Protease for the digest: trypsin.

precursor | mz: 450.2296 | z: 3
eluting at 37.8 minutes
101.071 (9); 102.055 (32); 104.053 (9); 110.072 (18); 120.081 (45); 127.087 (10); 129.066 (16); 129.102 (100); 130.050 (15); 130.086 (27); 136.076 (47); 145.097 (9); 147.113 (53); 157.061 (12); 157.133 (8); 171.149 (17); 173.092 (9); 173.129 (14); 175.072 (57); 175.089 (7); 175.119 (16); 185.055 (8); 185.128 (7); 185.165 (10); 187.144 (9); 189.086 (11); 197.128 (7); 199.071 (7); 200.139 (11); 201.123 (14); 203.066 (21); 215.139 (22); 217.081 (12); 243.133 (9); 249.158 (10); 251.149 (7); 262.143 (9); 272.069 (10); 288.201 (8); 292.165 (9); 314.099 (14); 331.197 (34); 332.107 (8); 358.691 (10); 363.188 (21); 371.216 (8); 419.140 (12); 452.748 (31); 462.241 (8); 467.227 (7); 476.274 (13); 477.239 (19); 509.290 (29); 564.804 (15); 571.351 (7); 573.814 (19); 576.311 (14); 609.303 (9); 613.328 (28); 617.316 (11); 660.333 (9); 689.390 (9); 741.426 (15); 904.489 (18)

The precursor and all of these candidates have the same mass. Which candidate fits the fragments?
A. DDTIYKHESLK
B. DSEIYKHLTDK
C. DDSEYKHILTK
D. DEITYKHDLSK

DSEIYKHLTDK, listed as B.

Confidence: confident, 99%
Ions assigned: 102.055 is imm. E, 110.072 is imm. H, 129.102 is y1-H2O, 130.086 is y1-NH3, 136.076 is imm. Y, 147.113 is y1, 173.092 is y3-H2O 2+, 175.072 is a2, 185.055 is b2-H2O, 187.144 is LT-CO internal, 189.086 is SE-CO internal, 197.128 is LT-H2O internal, 199.071 is SE-H2O internal, 203.066 is b2, 215.139 is LT internal, 217.081 is SE internal, 243.133 is EI internal, 251.149 is HL internal, 262.143 is y2, 292.165 is YK internal, 314.099 is b3-H2O, 332.107 is b3, 363.188 is y3, 371.216 is y6 2+, 452.748 is y7 2+, 467.227 is HLTD internal, 476.274 is y4, 509.290 is y8 2+, 564.804 is y9-H2O 2+, 573.814 is y9 2+, 613.328 is y5, 741.426 is y6, 904.489 is y7